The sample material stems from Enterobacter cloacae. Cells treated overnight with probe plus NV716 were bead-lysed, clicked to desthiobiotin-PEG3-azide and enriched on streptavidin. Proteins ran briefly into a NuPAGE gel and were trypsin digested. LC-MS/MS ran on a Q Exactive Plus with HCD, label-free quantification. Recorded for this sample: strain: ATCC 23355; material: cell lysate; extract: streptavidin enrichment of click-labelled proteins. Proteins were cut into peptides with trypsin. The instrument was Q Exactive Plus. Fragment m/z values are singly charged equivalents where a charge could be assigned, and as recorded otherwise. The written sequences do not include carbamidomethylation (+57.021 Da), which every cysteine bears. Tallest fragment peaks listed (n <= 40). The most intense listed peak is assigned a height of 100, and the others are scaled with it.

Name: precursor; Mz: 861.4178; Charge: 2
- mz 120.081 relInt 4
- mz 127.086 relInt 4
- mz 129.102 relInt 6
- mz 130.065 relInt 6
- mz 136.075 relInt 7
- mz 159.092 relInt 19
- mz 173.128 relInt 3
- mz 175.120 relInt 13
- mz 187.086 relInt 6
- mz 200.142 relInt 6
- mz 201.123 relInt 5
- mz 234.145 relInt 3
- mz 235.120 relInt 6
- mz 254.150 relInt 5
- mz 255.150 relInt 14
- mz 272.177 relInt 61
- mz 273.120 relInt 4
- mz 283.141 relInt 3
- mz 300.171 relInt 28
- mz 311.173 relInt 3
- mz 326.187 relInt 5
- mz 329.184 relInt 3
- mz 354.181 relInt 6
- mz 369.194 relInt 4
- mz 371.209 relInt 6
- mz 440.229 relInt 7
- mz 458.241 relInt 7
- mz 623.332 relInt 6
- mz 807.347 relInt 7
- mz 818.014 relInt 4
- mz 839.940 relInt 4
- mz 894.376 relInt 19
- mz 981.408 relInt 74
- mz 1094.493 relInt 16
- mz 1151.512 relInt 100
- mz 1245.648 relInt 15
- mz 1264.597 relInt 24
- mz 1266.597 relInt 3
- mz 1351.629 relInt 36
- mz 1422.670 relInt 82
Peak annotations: 175.12 [y1]; 807.35 [y6]; 894.38 [y7]; 981.41 [y8]; 1094.49 [y9]; 1151.51 [y10]; 1264.60 [y11]; 1351.63 [y12]; 1422.67 [y13]; 300.17 [b2]; 371.21 [b3]; 458.24 [b4]; 440.23 [b4-H2O]; 272.18 [a2]; 173.13 [internal SL-CO]; 201.12 [internal SL]; 329.18 [internal ASLG]; 159.09 [imm. W]
Putative peptide: WIASLGISSQQSCER 99%
Modifications: only the fixed ones | Chemical formula: C72H116N22O25S | Precursor mass error: +0.5 ppm | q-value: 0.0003 | Measured neutral mass: 1720.821 Da | Residues the ladder does not order: W1-I2, Q10-E14